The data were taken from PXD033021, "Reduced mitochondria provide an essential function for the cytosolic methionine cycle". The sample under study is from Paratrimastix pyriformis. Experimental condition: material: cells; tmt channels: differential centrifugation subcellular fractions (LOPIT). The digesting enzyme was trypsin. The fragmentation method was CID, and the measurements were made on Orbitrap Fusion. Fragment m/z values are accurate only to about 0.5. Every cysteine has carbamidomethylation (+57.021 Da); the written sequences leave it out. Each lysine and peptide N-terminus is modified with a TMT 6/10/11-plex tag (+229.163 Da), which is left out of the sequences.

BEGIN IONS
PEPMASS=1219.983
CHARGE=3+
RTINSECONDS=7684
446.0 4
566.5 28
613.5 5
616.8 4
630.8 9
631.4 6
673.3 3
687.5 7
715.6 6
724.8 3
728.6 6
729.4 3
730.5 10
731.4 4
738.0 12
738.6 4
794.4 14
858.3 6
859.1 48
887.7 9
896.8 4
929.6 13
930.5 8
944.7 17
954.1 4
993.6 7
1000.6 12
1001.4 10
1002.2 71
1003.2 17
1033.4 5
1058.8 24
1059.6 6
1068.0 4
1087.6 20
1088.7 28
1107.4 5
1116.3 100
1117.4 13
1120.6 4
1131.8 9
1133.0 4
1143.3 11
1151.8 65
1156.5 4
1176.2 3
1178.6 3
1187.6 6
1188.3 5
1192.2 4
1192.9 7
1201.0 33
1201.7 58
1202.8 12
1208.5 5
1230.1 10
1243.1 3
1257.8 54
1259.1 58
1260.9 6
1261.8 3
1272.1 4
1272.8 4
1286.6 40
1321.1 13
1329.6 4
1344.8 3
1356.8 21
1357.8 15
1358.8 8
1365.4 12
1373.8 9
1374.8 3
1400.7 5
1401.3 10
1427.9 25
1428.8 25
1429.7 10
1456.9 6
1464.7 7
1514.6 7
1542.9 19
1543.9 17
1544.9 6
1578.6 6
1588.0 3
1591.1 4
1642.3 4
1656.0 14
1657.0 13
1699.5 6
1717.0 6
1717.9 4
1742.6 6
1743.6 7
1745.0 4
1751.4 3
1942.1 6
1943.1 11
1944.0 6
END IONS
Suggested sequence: SENVKDEITIEGNDIDAVGLSAAQVQQISR
Confidence: 99%
Other candidates: none close
Modified residues: only the fixed ones
Chemical formula: C149[13C]8H263N41[15N]2O56
Calculated mass: 3656.9263 Da
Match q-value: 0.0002
Protein: 60S ribosomal protein L9 (PAPYR_7380, A0ABQ8UD58)
Protein positions: 134-163
Organism: Paratrimastix pyriformis
Observed mass: 3656.927 Da
Residues whose order the peaks leave open: S1-D6, A23-Q24, Q27-S29
What each peak is: b6++ 566.5, y5-H2O+ 613.5, b7++ 630.8, b8++ 687.5, y6+ 730.5, y6+ isotope 731.4, b9++ 738.0, b10++ 794.4, b11++ 859.1, b12++ 887.7, y8+ 929.6, y8+ isotope 930.5, b13++ 944.7, y9+ 1000.6, b14++ 1002.2, b15++ 1058.8, y10+ 1087.6, b16++ 1116.3, b6+ 1131.8, b6+ isotope 1133.0, y22++ 1143.3, b17++ 1151.8, b18-H2O++ 1192.2, b18++ or y11+ 1201.0, b19++ 1230.1, y12+ 1257.8, b7+ 1260.9, b7+ isotope 1261.8, b20++ 1286.6, y13+ or b8-NH3+ 1356.8, b22++ 1365.4, b8+ 1373.8, b8+ isotope 1374.8, y14+ 1427.9, y14+ isotope 1428.8, b9-H2O+ 1456.9, b25++ 1514.6, y15+ 1542.9, y15+ isotope 1543.9, b26++ 1578.6, b10+ 1588.0, y16+ 1656.0, y16+ isotope 1657.0, b11+ 1717.0, b11+ isotope 1717.9, b29++ 1742.6, y19+ 1942.1